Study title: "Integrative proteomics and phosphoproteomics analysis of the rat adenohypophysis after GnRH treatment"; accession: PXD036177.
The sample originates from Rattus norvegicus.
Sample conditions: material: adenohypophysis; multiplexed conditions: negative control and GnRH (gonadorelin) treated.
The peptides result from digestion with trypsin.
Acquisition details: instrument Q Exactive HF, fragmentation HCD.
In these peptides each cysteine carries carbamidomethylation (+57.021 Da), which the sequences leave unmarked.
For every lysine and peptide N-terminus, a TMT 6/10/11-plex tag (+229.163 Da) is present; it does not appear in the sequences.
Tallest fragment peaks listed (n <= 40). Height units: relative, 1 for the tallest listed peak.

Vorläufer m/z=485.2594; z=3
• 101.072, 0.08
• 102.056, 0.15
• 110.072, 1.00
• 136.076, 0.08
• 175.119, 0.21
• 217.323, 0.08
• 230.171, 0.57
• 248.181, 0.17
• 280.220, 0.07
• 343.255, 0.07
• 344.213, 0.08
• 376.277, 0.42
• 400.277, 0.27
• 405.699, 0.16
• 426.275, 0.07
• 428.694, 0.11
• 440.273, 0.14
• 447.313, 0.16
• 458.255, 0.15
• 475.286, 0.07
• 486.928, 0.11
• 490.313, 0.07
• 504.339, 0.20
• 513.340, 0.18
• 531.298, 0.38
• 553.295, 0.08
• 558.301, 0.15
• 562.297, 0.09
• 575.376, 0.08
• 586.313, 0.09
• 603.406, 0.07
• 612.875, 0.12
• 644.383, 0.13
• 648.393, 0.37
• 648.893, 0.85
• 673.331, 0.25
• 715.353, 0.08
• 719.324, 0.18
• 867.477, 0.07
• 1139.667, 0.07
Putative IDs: {"SVDIHDSAQPR": 0.99}
Calculated monoisotopic mass: 1452.7524 Da
Precursor error: +2.7 ppm
Share of listed intensity explained: 38%
Cleavages seen: 5 of 10
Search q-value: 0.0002
Neutral mass: 1452.756 Da
Fragment assignments:
y1 175.119
y5 558.301
y6 673.331
y7^2 405.699
b3 531.298
b4 644.383
immonium Q 101.072
immonium H 110.072
cleaved tag 230.171